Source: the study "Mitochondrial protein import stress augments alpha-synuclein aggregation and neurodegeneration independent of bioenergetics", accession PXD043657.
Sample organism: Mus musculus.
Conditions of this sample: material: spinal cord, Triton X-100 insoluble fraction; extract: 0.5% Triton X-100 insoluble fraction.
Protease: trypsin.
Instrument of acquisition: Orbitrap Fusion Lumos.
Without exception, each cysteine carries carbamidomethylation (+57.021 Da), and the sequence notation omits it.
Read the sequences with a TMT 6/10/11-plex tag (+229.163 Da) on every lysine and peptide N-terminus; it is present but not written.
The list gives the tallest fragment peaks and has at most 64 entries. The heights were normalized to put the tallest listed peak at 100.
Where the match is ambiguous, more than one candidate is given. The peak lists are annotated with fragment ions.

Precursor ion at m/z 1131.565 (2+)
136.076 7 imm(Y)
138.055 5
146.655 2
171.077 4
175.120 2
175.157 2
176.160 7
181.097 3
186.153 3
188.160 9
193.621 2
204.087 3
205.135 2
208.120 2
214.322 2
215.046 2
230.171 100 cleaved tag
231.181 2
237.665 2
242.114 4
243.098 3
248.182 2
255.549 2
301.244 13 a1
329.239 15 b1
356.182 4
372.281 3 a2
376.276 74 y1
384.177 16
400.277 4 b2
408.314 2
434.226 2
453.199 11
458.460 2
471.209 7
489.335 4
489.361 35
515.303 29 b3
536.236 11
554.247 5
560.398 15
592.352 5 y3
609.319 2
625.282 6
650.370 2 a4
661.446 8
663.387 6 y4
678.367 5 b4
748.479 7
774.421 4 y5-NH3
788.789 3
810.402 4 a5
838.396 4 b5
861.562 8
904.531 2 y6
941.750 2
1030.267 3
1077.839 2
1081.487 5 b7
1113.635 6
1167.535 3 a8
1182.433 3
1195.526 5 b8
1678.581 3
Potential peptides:
* VADYCENNYIQATDK - firm, 99%
Modified residues: only the fixed ones
Chemical formula: C92[13C]8H154N22[15N]2O33S
Calculated monoisotopic mass: 2261.1040 Da
Protein's organism: Mus musculus
Neutral mass: 2261.115 Da
Order taken from the database: E6-N7, I10-Q11, T13-D14